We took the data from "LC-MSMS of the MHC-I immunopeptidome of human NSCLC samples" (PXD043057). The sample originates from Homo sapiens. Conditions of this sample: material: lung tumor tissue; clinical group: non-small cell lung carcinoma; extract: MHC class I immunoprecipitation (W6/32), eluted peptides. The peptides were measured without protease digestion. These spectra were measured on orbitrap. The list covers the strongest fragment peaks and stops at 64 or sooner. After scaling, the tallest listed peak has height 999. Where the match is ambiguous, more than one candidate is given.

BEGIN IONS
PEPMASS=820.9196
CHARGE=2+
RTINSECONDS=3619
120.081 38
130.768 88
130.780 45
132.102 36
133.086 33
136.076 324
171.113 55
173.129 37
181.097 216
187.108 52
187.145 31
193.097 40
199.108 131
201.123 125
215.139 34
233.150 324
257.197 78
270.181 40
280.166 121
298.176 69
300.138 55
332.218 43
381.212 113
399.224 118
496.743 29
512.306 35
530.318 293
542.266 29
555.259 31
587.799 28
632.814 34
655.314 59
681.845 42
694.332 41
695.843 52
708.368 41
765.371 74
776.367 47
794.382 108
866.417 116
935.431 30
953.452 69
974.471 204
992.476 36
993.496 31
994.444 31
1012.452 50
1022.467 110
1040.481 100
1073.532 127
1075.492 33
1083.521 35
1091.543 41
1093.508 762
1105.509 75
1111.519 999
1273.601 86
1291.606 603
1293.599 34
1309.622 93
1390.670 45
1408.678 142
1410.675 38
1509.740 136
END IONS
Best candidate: VSMPAAHATSSAPTVTL 99%
Modified residues: none
Chemical formula: C70H117N19O24S
Calculated monoisotopic mass: 1639.8240 Da
Bond coverage: 10 of 16
Source protein: Cyclic AMP-responsive element-binding protein 1 (CREB1, P16220)
Protein positions: 39-55
Taxon: Homo sapiens
Order not shown by the fragments: V1-S2, M3-H7, P13-T14
Identified fragments: 132.102 = y1+, 171.113 = int. PT-CO, 173.129 = int. TV-CO, 181.097 = int. PT-H2O, 187.108 = b2+, 199.108 = int. PT, 201.123 = int. TV, 215.139 = y2-H2O+, 233.150 = y2+, 280.166 = int. PTV-H2O, 298.176 = int. PTV, 300.138 = b3-H2O+, 332.218 = y3+, 399.224 = int. PTVT, 512.306 = y5-H2O+, 530.318 = y5+, 655.314 = b14++, 694.332 = b7+, 695.843 = b15-H2O++, 765.371 = b8+, 866.417 = b9+, 953.452 = b10+, 1022.467 = b11-H2O+, 1040.481 = b11+, 1083.521 = a12+, 1093.508 = b12-H2O+, 1111.519 = b12+, 1291.606 = b14-H2O+, 1309.622 = b14+, 1390.670 = b15-H2O+, 1408.678 = b15+, 1509.740 = b16+